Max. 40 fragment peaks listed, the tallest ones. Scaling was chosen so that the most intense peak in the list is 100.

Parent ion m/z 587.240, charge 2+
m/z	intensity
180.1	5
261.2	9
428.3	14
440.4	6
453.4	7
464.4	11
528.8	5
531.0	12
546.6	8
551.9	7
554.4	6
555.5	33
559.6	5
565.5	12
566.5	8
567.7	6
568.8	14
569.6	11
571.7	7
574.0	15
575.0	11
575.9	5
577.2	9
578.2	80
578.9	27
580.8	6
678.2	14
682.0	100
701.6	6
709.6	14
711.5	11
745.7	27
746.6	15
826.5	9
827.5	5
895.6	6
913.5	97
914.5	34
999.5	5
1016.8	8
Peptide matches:
1. LM[Oxidation]SDEEYDR (prob. 99%)
Matched intensity: 42%; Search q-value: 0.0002; Stretches of unproven order: Y7-D8
What each peak is: 261.2 (b2), 453.4 (y3), 531.0 (y8++), 565.5 (y4-NH3), 578.2 (precursor-H2O++), 711.5 (y5), 826.5 (y6), 827.5 (y6 iso1), 895.6 (y7-H2O), 913.5 (y7), 914.5 (y7 iso1), 999.5 (b8)

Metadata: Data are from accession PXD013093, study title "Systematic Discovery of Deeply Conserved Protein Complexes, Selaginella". Organism(s): Selaginella moellendorffii. Conditions of this sample: run type: fraction series; material: green tissue; extract: native protein extract, size exclusion chromatography; fraction: SEC fraction 12. The protease used was trypsin. Tandem mass spectra were obtained on Orbitrap Fusion Lumos. Fragments were measured at unit resolution, so match them within 0.5 m/z.